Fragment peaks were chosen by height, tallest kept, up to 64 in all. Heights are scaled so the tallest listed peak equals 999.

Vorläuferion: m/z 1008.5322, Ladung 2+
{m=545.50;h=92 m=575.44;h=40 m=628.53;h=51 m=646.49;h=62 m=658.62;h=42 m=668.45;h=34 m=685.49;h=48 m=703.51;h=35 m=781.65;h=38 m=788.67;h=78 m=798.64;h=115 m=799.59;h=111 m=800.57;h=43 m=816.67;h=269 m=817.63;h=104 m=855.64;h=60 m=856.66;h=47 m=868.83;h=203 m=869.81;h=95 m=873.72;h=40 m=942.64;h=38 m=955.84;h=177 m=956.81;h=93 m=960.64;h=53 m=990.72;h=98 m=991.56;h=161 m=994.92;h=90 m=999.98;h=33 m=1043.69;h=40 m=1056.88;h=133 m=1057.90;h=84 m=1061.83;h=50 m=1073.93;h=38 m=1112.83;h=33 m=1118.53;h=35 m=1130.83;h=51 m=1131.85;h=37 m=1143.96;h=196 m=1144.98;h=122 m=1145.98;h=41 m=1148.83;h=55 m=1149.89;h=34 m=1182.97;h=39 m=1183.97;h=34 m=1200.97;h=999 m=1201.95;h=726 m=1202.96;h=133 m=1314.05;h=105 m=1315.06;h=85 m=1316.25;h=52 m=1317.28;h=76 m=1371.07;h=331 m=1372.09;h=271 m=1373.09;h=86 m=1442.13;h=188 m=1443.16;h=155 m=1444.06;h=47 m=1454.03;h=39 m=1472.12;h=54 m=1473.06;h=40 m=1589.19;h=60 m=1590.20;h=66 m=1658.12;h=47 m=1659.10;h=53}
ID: SPNEFAGIGSTSPLLWLAR 99%
Modified residues: none; Elemental formula: C92H142N24O27; Monoisotopic mass: 2015.0476 Da; Precursor mass error: +1.1 ppm; Matched intensity: 82%; Bonds covered: 12 of 18; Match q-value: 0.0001; Measured neutral mass: 2015.050 Da; Residues the ladder does not order: S1-E4, P13-L14, L17-R19
Assignments: 1200.97 -> y11, 1201.95 -> y11 isotope, 1371.07 -> y13, 1372.09 -> y13 isotope, 816.67 -> b8, 868.83 -> y7, 1143.96 -> y10, 1442.13 -> y14, 955.84 -> y8, 1443.16 -> y14 isotope, 1056.88 -> y9, 1144.98 -> y10 isotope, 798.64 -> b8-H2O, 1314.05 -> y12, 817.63 -> b8 isotope, 869.81 -> y7 isotope, 956.81 -> y8 isotope, 545.50 -> y4, 1315.06 -> y12 isotope, 1057.90 -> y9 isotope, 788.67 -> a8, 1590.20 -> y15 isotope, 646.49 -> b6, 1589.19 -> y15, 855.64 -> b9-H2O, 1148.83 -> b12, 1472.12 -> b15, 960.64 -> b10, 1659.10 -> b16 isotope, 628.53 -> b6-H2O, 1130.83 -> b12-H2O, 1061.83 -> b11, 685.49 -> b7-H2O, 1658.12 -> b16, 658.62 -> y5, 873.72 -> b9, 1473.06 -> b15 isotope, 1043.69 -> b11-H2O, 575.44 -> b5, 1182.97 -> y11-H2O, 1454.03 -> b15-H2O, 942.64 -> b10-H2O, 703.51 -> b7, 1149.89 -> b12 isotope, 999.98 -> prec-H2O++

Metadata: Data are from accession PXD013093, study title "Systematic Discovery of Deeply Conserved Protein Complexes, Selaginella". Origin (species): Selaginella moellendorffii. The sample: run type: fraction series; material: green tissue; extract: native protein extract, size exclusion chromatography; fraction: SEC fraction 20. The sample was digested using trypsin. Which instrument? Orbitrap Fusion Lumos. Expect fragment mass errors of up to 0.5 m/z.